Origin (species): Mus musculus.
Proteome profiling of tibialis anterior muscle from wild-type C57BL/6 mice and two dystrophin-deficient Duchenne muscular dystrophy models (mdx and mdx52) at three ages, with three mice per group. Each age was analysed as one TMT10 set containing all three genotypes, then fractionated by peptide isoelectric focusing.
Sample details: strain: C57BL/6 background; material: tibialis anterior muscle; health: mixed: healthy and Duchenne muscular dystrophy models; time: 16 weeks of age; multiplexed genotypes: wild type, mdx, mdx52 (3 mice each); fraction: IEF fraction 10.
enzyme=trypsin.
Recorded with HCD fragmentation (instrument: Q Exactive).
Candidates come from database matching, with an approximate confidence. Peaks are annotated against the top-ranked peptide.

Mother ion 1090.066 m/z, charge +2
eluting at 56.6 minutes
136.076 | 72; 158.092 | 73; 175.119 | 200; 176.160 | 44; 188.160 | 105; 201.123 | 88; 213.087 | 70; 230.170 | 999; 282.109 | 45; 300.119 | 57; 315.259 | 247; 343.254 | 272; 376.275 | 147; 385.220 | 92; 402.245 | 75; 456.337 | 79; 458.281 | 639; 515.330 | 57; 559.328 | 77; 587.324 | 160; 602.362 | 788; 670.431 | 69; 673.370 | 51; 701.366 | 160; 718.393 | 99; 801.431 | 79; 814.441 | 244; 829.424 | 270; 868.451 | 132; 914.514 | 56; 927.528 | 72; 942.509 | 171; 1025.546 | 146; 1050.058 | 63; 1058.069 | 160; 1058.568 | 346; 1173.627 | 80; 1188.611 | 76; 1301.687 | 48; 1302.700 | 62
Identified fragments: 175.12 = y1+, 402.25 = y4+, 515.33 = y5+, 602.36 = y6+, 814.44 = y8+, 927.53 = y9+, 343.25 = b1+, 458.28 = b2+, 587.32 = b3+, 701.37 = b4+, 829.42 = b5+, 942.51 = b6+, 158.09 = y1-NH3+, 385.22 = y4-NH3+, 1173.63 = y11-CH4SO+, 1025.55 = b7-CH4SO+, 1188.61 = b8-CH4SO+, 1301.69 = b9-CH4SO+, 315.26 = a1+, 559.33 = a3+, 673.37 = a4+, 801.43 = a5+, 914.51 = a6+, 1058.07 = precursor-CH4SO++, 201.12 = internal SI, 213.09 = internal PD, 282.11 = internal PDS-H2O, 300.12 = internal PDS, 136.08 = imm(Y), 230.17 = cleaved tag, 1058.57 = precursor-CH4SO++ 13C, 1302.70 = b9-CH4SO+ 13C
Match: [TMT6plex]-IDENQLM[Oxidation]YLPDSIGGLR [0.99]
Elemental formula: C92[13C]4H156N23[15N]O31S
Share of listed intensity explained: 89%
Protein match: Erbin (Erbin, Q80TH2)
Location: 283-299
Protein's organism: Mus musculus